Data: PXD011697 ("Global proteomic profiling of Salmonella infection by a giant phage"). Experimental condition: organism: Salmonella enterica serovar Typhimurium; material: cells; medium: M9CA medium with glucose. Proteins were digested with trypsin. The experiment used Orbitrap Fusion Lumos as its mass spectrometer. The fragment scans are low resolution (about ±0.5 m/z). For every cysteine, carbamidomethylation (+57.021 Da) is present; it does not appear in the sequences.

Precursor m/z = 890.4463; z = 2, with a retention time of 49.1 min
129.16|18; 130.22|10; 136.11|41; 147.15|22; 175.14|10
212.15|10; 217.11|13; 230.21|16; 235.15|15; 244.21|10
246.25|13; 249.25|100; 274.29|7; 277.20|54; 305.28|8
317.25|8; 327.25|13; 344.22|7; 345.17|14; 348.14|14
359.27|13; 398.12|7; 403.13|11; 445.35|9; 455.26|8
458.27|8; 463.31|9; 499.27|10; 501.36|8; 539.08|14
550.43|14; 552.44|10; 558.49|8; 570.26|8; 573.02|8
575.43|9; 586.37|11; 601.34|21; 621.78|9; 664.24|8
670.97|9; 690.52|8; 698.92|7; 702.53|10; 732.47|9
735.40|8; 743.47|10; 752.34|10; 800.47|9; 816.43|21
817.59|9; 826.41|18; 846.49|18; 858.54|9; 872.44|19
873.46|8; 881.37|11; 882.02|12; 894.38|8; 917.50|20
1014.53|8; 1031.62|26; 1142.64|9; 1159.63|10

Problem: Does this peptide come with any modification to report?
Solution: Nope.

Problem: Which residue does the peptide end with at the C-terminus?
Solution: K, lysine.

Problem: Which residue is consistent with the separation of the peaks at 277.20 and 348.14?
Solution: Spacing 70.94 -> alanine (A), residue mass 71.04.

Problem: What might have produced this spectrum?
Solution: LYAGDTQNTNTNQLVK
ID confidence: 99%

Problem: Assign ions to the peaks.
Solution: {"y1": 147.15, "y2": 246.25, "y3": 359.27, "y5": 601.34, "y6": 702.53, "y7": 816.43, "y8": 917.50, "y9": 1031.62, "y10": 1159.63, "y14++": 752.34, "b2": 277.20, "b3": 348.14, "y1-H2O": 129.16, "y9-NH3": 1014.53, "a2": 249.25, "prec-H2O++": 881.37, "imm. Y": 136.11, "y7 13C": 817.59}

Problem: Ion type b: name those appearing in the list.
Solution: b2 and b3.

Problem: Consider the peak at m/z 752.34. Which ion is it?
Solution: That's y14++ at m/z 752.34, in other words the last 14 residues (AGDTQNTNTNQLVK), charge 2+.